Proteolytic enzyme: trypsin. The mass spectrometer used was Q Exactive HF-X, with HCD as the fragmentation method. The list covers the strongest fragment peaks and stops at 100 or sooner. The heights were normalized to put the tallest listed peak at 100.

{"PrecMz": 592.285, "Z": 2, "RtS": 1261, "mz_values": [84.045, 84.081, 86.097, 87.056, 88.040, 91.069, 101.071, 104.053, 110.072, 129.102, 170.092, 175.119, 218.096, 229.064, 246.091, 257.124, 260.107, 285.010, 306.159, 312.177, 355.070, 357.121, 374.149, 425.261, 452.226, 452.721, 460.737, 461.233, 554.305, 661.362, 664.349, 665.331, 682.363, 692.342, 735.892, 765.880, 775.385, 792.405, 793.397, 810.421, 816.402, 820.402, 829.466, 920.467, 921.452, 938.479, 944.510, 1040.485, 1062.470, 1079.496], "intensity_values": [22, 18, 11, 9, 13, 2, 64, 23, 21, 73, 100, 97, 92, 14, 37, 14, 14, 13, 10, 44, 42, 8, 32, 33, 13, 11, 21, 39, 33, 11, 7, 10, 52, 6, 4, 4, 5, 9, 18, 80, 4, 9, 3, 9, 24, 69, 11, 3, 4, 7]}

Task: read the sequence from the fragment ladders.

With m/z 592.285 and charge 2+, the precursor has a neutral mass of 1182.555 Da.

y ions in order from the C-terminus, measured from water plus a proton (19.018):
y1 175.119: +156.101 = R
y2 312.177: +137.058 = H
y3 425.261: +113.084 = L/I
y4 554.305: +129.044 = E
y5 682.363: +128.058 = Q
y6 810.421: +128.058 = Q
y7 938.479: +128.058 = Q
MH+ - last y ion: 245.08 = a gap (could be M + N, in either order)

With a proton (1.007) as the starting point, the b ladder from the N-terminus reads:
b2 246.091: +245.084 = a gap (could be M + N, in either order)
b3 374.149: +128.058 = Q

These singly charged ions give only part of the sequence: <gap 245.084>QQQELHR. L stands for leucine or isoleucine, which have the same mass.

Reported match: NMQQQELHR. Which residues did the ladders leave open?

245.084 Da is NM, whose residues add up to 245.083.
Peptide mass: 1182.556 Da (calculated).

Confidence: firm
Fragment annotation:
mz,ion
84.045,immonium E-18
86.097,immonium L/I
87.056,a(1)
101.071,immonium Q
104.053,immonium M
110.072,immonium H
175.119,y(1)
218.096,a(2)
229.064,b(2)-17
246.091,b(2)
257.124,internal QQ
260.107,internal MQ
312.177,y(2)
357.121,b(3)-17
374.149,b(3)
425.261,y(3)
460.737,y(7)-18^2+
461.233,y(7)-17^2+
554.305,y(4)
664.349,y(5)-18
665.331,y(5)-17
682.363,y(5)
792.405,y(6)-18
793.397,y(6)-17
810.421,y(6)
920.467,y(7)-18
921.452,y(7)-17
938.479,y(7)